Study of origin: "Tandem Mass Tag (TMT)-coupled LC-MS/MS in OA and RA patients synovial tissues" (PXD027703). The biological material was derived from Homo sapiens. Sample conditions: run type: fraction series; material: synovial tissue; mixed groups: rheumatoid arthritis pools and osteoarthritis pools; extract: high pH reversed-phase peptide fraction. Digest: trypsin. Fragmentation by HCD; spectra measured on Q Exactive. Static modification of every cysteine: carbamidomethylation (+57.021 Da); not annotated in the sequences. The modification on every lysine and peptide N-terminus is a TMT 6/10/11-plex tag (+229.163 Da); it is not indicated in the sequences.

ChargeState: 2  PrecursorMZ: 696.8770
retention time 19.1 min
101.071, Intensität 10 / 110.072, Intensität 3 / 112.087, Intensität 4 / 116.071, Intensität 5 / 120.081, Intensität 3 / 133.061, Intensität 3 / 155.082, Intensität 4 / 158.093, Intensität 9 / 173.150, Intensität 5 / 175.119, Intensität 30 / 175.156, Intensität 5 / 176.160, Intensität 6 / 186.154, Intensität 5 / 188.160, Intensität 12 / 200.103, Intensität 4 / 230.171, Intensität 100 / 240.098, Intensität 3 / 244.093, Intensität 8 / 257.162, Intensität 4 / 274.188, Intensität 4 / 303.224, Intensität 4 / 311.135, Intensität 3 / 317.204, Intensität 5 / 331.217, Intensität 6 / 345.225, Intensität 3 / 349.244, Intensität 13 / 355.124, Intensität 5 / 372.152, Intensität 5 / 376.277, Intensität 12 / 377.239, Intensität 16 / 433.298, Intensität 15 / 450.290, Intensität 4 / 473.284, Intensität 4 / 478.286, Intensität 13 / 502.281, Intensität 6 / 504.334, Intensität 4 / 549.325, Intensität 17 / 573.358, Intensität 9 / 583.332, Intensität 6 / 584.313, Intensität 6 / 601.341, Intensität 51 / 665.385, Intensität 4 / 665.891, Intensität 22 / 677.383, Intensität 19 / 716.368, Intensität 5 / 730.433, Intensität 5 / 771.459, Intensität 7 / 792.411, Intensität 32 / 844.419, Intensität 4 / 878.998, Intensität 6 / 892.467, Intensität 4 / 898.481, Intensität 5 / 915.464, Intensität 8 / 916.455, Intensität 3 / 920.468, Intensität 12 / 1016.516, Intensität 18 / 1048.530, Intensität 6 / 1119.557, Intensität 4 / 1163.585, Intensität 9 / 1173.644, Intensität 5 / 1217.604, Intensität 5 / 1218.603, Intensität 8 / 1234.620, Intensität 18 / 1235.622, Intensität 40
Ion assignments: y1 +R at 175.12 | y2 +V at 274.19 | y3 +A at 345.23 | y4 +Q at 473.28 | y5 +Q at 601.34 | y6 +D at 716.37 | y7 +Q at 844.42 | y8 +A at 915.46 | y9 +T at 1016.52 | b1 +F at 377.24 | b2 +T at 478.29 | b3 +A at 549.33 | b4 +Q at 677.38 | b5 +D at 792.41 | b6 +Q at 920.47 | b7 +Q at 1048.53 | b8 +A at 1119.56 | y1-NH3 at 158.09 | y2-NH3 at 257.16 | y5-NH3 at 584.31 | a1 at 349.24 | a2 at 450.29 | int AQ at 200.10 | int QD at 244.09 | int QDQ at 372.15 | immonium Q at 101.07 | immonium R-NH3 at 112.09 | immonium F at 120.08 | tag ion at 230.17
Plausible peptides:
1) FTAQDQQAVR	0.99
Precursor mass error: +2.5 ppm
Intensity explained: 61%
Cleavages seen: 9 of 9
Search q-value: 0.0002
Taxon: Homo sapiens
Order not fixed by the main ion series: none